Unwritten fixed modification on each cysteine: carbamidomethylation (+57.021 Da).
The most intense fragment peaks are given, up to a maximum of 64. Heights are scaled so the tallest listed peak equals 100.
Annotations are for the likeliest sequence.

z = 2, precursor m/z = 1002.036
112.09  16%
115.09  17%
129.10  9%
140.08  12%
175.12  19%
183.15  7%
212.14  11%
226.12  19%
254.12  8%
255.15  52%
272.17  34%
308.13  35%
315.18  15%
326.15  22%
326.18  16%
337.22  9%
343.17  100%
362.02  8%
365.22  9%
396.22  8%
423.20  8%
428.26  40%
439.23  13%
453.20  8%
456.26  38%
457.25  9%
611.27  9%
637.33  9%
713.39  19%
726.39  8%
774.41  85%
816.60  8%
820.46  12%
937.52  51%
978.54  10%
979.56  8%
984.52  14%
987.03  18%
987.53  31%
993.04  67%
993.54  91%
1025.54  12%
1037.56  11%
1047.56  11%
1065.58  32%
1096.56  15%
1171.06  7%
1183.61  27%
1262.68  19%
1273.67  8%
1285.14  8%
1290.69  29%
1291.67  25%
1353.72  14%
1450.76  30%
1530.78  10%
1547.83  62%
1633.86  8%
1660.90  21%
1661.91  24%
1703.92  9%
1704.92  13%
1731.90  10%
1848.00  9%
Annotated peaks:
immonium R-NH3	112.09
y1+	175.12
internal-PQ	226.12
y2-NH3+	255.15
y2+	272.17
a3+	315.18
b3-NH3+	326.15
y3-NH3+	326.18
b3+	343.17
internal-LPPG	365.22
a4+	428.26
b4-NH3+	439.23
b4+	456.26
b13-NH3++	637.33
y7+	713.39
y16++	774.41
b8+	820.46
y19++	937.52
b10+	978.54
precursor-H2O++	993.04
precursor-NH3++	993.54
y10+	1025.54
b11-H2O+	1047.56
b11+	1065.58
y11+	1096.56
y12+	1183.61
a13+	1262.68
b13-NH3+	1273.67
b13+	1290.69
y14+	1353.72
y15+	1450.76
y16-NH3+	1530.78
y16+	1547.83
y17+	1660.90
y17+ M+1	1661.91
a18+	1703.92
a18+ M+1	1704.92
b18+	1731.90
Call: EGRLPPGLSASPQPSSVAPR (prob. 99%)
Modifications: none; Elemental formula: C86H143N27O28; Observed mass: 2002.057 Da; Residues the ladder does not order: G2-R3, G7-L8, P12-Q13, P14-A18

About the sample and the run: Conditions of this sample: run type: standard. Fragmentation used: HCD. Material: synthetic peptides.